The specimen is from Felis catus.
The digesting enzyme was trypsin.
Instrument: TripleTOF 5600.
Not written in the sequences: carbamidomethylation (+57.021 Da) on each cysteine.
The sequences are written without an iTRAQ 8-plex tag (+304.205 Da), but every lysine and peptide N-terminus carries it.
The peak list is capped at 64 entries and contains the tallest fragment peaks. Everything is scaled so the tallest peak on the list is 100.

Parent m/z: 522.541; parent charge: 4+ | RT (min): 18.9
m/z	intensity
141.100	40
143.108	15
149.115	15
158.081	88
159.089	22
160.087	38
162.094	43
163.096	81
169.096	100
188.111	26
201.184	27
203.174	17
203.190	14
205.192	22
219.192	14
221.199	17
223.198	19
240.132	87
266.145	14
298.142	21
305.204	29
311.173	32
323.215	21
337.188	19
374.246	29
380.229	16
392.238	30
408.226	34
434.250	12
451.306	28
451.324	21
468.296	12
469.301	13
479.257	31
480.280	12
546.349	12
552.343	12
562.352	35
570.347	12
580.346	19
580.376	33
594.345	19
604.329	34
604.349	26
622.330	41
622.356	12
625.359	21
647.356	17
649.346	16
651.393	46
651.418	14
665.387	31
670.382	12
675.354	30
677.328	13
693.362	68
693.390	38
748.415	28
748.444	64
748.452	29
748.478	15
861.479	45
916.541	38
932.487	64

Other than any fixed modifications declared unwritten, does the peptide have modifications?
Nope.

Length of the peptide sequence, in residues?
16 residues long.

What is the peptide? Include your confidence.
SETAPAAPAAPAPAEK, probability 99%

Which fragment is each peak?
int APA 240.132
b1 392.238
y1 451.324
int PAAPAA 479.257
y2-H2O 562.352
y2 580.346
a3 594.345
b3-H2O 604.329
b3 622.330
y3 651.393
b4-H2O 675.354
b4 693.362
y4 748.452
y6 916.541
b7 932.487

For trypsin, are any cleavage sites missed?
Missed sites: 0.

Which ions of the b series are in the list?
b1, b3, b4 and b7.

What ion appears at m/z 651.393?
At m/z 651.393: y3, corresponding to the last 3 residues (AEK), charge 1+.

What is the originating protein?
H15 domain-containing protein (H1-4, A0ABI7XXE7), residues 2 to 17.